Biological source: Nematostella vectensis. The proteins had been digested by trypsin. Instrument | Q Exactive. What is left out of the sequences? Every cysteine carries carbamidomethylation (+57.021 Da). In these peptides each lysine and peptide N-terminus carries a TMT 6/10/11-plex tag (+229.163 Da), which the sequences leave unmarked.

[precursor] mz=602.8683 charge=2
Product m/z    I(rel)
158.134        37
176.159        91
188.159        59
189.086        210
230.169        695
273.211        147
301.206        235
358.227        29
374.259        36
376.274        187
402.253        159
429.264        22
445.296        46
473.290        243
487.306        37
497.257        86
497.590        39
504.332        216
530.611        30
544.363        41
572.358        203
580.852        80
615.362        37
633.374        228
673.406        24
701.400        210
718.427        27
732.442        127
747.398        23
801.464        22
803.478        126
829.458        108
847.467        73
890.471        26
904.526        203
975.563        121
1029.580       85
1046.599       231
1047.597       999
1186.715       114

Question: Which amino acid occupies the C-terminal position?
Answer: Lysine, K.

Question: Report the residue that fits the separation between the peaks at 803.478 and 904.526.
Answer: Gap: 101.048 | Match: threonine (T) | Residue mass: 101.048

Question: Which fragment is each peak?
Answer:
ion	m/z
y1	376.274
y2	504.332
y3	633.374
y4	732.442
y5	803.478
y6	904.526
b1	301.206
b2	402.253
b3	473.290
b4	572.358
b5	701.400
b6	829.458
y2-NH3	487.306
y3-H2O	615.362
a1	273.211
a2	374.259
a3	445.296
a4	544.363
a5	673.406
a6	801.464
whole tag	230.169

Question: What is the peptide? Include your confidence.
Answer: ATAVEQK (firm, 99%)

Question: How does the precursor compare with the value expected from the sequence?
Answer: The calculated m/z comes out at 602.8687, for an error of -0.7 ppm.